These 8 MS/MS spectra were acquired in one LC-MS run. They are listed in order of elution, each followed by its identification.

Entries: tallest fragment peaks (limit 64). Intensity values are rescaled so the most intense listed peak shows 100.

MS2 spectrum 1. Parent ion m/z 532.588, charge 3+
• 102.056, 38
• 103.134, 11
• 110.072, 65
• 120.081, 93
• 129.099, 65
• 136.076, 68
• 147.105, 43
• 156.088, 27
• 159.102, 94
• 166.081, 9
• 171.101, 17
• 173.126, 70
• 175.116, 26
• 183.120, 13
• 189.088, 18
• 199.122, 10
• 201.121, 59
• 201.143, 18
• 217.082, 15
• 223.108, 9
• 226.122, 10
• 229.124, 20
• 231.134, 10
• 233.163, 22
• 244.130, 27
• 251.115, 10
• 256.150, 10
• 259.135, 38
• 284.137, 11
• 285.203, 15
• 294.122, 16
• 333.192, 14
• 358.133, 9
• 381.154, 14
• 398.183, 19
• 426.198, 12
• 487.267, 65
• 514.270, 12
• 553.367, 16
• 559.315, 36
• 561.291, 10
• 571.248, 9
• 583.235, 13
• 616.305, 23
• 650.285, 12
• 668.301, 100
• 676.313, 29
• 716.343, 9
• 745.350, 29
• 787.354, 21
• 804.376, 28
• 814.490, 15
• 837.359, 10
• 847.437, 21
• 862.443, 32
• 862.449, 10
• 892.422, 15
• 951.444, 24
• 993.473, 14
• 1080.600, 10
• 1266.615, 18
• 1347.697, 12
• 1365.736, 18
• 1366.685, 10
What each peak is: 102.06 [imm(E)]; 120.08 [imm(F)]; 175.12 [y1]; 244.13 [y4++]; 487.27 [y4]; 616.31 [y5]; 745.35 [y6]; 892.42 [y7]; 993.47 [y8]
Rank 1: SVVSTETFEEPSQR - fairly confident
Chemical formula: C67H106N18O27

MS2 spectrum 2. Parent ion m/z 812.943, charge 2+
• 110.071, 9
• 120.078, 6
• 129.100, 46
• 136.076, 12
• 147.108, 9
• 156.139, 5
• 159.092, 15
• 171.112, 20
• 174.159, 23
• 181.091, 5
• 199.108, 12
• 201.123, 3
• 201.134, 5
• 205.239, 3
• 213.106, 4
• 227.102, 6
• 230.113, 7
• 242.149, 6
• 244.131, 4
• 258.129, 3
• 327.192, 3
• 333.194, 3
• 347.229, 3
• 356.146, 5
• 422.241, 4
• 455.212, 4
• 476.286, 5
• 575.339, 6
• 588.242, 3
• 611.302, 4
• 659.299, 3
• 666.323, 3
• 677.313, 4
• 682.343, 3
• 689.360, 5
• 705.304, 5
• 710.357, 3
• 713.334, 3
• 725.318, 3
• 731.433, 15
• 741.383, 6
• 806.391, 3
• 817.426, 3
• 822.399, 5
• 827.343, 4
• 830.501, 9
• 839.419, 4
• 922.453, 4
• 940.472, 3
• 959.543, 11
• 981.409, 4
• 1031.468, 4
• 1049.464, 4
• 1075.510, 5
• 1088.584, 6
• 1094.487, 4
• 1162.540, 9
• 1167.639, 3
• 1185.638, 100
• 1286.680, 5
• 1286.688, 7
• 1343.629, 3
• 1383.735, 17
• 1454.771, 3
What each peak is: 171.11 [b2]; 199.11 [internal PT]; 201.12 [internal TV]; 227.10 [internal PE]; 242.15 [b3]; 347.23 [y3]; 356.15 [internal PEE]; 422.24 [b5-H2O]; 455.21 [internal PEEV]; 575.34 [y5]; 611.30 [internal PEEVGV]; 731.43 [y7]; 830.50 [y8]; 959.54 [y9]; 1088.58 [y10]; 1167.64 [y11-H2O]; 1185.64 [y11]; 1286.68 [y12]; 1383.74 [y13]; 1454.77 [y14]
Rank 1: LGAPTPEEVGVVETVK - confident
Chemical formula: C72H121N17O25

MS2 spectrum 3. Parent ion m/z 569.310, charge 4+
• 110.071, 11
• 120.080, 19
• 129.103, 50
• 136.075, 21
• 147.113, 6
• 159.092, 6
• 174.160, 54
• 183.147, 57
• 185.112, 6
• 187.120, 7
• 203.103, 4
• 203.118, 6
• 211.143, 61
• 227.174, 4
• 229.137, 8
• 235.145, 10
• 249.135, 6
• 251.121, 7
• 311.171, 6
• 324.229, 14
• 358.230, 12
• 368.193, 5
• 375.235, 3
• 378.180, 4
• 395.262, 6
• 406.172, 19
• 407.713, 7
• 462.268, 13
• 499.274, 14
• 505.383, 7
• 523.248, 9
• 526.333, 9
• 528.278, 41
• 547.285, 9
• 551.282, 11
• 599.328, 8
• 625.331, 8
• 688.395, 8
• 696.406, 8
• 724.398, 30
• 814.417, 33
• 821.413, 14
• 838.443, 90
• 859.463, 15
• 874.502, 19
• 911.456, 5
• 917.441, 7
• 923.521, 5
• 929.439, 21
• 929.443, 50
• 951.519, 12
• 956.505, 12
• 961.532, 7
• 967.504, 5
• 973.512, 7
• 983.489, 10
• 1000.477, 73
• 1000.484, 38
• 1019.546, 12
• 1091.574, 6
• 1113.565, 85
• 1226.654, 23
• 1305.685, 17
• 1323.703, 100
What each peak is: 110.07 [imm(H)]; 183.15 [internal IP-CO]; 211.14 [internal IP]; 227.17 [internal LI]; 311.17 [internal PVN]; 324.23 [internal IPL]; 368.19 [internal GPVN]; 375.24 [y3]; 395.26 [internal PLIA]; 407.71 [y7++]; 462.27 [y4]; 528.28 [b6]; 599.33 [y5]; 625.33 [b7]; 696.41 [a8]; 724.40 [b8]; 814.42 [y7]; 821.41 [b9-NH3]; 838.44 [b9]; 929.44 [y8]; 951.52 [b10]; 1000.48 [y9]; 1113.57 [y10]; 1226.65 [y11]; 1305.69 [y12-H2O]; 1323.70 [y12]
Rank 1: KDGGLGPVNIPLIADTNHSLSR - confident
Chemical formula: C98H164N30O32

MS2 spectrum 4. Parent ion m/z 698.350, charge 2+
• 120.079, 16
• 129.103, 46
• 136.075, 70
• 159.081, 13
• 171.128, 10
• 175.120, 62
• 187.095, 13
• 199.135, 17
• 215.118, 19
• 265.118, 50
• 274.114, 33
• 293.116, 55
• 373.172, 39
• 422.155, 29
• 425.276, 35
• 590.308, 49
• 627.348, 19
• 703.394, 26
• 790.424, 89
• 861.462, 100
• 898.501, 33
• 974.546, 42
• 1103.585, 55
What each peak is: 136.08 [imm(Y)]; 175.12 [y1]; 265.12 [a2]; 293.12 [b2]; 422.16 [b3]; 590.31 [y5]; 703.39 [y6]; 790.42 [y7]; 861.46 [y8]; 974.55 [y9]; 1103.59 [y10]
Rank 1: YEELASLGNMIR - confident
Chemical formula: C60H98N16O20S

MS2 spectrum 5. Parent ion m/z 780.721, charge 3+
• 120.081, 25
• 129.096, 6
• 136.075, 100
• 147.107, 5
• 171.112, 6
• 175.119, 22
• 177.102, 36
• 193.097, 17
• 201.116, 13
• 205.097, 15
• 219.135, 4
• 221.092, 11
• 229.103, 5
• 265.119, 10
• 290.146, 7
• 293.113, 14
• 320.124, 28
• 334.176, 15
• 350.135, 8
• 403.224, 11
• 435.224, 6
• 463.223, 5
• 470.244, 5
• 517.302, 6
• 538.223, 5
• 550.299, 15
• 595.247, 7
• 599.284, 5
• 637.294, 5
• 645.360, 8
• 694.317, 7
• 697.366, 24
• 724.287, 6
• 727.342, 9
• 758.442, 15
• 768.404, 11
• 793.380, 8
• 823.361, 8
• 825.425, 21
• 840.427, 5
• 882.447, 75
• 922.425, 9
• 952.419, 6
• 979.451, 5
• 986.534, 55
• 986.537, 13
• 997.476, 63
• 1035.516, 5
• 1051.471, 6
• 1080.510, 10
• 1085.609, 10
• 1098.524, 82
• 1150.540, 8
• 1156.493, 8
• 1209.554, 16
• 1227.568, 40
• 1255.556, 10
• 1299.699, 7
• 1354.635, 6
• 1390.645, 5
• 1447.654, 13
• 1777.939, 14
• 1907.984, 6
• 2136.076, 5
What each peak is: 120.08 [imm(F)]; 177.10 [a2]; 205.10 [b2]; 320.12 [b3]; 470.24 [internal PMLQ]; 517.30 [y4]; 599.28 [internal PMLQE]; 645.36 [y5]; 727.34 [internal PMLQEQ]; 758.44 [y6]; 986.53 [y8]; 1085.61 [y9]; 1156.49 [b11]; 1227.57 [a12]; 1255.56 [b12]; 1299.70 [y11]; 1354.64 [b13]; 1907.98 [y17]; 2136.08 [y19]
Rank 1: GFDIEGVEGHDVVPMLQEQIK - confident
Chemical formula: C103H162N26O34S

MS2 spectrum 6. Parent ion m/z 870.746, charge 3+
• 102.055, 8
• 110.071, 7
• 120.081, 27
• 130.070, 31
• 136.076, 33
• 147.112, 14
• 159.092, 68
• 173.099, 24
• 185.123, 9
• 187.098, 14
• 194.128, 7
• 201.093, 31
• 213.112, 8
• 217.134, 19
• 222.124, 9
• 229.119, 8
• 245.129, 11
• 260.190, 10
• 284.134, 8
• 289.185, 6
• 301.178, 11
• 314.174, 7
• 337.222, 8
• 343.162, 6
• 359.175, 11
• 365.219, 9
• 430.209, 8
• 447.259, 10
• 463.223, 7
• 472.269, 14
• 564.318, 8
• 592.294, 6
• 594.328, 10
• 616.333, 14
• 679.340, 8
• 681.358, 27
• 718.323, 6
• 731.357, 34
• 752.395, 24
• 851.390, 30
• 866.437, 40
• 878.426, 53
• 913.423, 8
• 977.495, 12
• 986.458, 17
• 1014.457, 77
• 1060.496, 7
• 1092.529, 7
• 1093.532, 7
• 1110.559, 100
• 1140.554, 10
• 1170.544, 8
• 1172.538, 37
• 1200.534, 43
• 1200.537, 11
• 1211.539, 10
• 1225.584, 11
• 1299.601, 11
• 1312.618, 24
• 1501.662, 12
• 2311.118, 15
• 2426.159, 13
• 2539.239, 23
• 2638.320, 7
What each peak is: 102.06 [imm(E)]; 110.07 [imm(H)]; 120.08 [imm(F)]; 136.08 [imm(Y)]; 147.11 [y1]; 159.09 [imm(W)]; 289.19 [y3]; 314.17 [b3]; 359.18 [internal PFN]; 430.21 [internal PFNA]; 447.26 [y5]; 564.32 [b5]; 594.33 [y6]; 679.34 [b6]; 681.36 [y7]; 752.40 [y8]; 866.44 [y9]; 1092.53 [y11-H2O]; 1093.53 [y11-NH3]; 1110.56 [y11]; 1225.58 [y12]; 1312.62 [y13]; 2539.24 [y23]
Rank 1: AELIHDGNYWVSDPFNASFSAAAK - confident
Chemical formula: C119H168N30O37

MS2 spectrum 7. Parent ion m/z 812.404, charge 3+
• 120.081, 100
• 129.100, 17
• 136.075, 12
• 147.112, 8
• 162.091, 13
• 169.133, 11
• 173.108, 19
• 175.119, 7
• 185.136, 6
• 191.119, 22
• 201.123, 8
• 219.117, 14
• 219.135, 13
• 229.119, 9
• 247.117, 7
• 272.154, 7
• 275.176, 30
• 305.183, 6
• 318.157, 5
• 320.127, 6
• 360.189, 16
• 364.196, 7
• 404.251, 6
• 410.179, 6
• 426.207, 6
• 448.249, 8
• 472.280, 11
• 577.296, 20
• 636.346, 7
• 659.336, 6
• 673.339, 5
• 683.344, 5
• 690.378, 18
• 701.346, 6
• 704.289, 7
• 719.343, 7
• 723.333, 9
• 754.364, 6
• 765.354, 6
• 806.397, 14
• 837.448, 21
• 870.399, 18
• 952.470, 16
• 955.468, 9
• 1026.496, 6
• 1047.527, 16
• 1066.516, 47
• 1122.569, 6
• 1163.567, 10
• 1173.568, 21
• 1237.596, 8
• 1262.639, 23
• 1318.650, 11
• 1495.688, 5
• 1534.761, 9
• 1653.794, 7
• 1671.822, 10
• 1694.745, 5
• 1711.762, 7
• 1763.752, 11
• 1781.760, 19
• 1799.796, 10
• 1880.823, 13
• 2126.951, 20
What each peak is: 120.08 [imm(F)]; 175.12 [y1]; 191.12 [a2]; 410.18 [internal HSGQ]; 448.25 [y4]; 577.30 [y5]; 690.38 [y6]; 806.40 [prec-H2O+++]; 837.45 [y7]; 952.47 [y8]; 1066.52 [y9]; 1173.57 [b11]; 1262.64 [y11]; 1534.76 [y14]; 1653.79 [y15-H2O]; 1671.82 [y15]
Rank 1: FADGFLIHSGQPVNDFIETATR - fairly confident
Chemical formula: C110H163N29O34

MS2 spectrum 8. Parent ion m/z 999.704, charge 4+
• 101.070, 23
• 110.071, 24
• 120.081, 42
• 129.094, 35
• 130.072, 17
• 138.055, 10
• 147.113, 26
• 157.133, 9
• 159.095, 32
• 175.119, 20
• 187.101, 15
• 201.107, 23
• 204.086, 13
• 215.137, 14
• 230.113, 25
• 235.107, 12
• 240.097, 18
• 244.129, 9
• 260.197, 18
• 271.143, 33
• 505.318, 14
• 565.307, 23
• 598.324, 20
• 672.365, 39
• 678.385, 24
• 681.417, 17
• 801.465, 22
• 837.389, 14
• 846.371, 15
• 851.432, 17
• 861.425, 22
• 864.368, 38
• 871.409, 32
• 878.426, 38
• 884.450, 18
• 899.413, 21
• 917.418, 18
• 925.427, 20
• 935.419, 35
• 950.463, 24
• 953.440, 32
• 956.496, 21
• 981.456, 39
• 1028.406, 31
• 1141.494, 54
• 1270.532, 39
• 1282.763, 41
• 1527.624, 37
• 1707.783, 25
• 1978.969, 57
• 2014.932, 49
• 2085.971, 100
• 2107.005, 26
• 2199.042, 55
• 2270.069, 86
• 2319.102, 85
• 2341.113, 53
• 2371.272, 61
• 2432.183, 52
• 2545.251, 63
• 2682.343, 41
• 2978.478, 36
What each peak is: 101.07 [imm(Q)]; 147.11 [y1]; 244.13 [y4-NH3++]; 271.14 [internal QAA]; 672.37 [y6]; 950.46 [y18++]; 1028.41 [b9]; 1141.49 [b10]; 1270.53 [b11]; 1527.62 [b13]; 2014.93 [y19]; 2085.97 [y20]; 2199.04 [y21]; 2270.07 [y22]; 2341.11 [y23]
Rank 1: (-17.03)-QGWGDDEKELEQEQAAIADAAAELAEDAEEQPADNKK - fairly confident
Chemical formula: C167H255N45O69

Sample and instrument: Digestion protease: trypsin.